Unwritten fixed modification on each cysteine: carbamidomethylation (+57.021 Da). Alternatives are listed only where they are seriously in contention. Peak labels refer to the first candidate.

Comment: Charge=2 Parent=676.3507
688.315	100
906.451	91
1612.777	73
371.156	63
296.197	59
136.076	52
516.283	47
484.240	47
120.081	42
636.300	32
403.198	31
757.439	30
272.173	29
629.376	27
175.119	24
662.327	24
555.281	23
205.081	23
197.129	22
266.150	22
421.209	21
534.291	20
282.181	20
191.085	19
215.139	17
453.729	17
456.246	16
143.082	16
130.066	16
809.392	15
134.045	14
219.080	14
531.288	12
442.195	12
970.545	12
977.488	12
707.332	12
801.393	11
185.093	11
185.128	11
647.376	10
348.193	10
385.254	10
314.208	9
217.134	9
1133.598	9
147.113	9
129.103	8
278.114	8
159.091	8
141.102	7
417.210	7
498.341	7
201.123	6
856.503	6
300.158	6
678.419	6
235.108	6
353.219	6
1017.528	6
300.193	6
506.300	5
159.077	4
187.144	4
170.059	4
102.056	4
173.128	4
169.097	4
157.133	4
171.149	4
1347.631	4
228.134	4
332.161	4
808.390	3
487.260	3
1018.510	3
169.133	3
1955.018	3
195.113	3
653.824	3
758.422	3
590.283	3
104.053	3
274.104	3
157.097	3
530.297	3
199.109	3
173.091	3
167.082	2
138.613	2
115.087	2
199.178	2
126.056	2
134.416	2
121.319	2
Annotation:
175.119 y1
272.173 y2
385.254 y3
498.341 y4
629.376 y5
757.439 y6
856.503 y7
970.545 y8
1133.598 y9
219.080 b2
191.085 a2
104.053 immonium M
136.076 immonium Y
Matches:
#1 SMYNVQMLLPR, 90%
Mods: none
Theoretical neutral mass: 1350.6788 Da
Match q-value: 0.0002
Protein: Coronin (Tb08.28F14.610, Q57W63)
Organism: Trypanosoma brucei
Precursor neutral mass: 1350.687 Da
Order not shown by the fragments: S1-M2

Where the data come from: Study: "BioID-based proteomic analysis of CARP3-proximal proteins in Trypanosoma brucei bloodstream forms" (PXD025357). Organism: Trypanosoma brucei. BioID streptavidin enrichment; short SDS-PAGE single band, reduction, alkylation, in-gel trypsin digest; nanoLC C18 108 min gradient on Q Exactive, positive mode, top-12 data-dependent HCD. Sample details: material: cells; time: bloodstream form. The digesting enzyme was trypsin. The measurements were made on Q Exactive. Where isotope peaks gave a fragment's charge, it was converted to its singly charged m/z.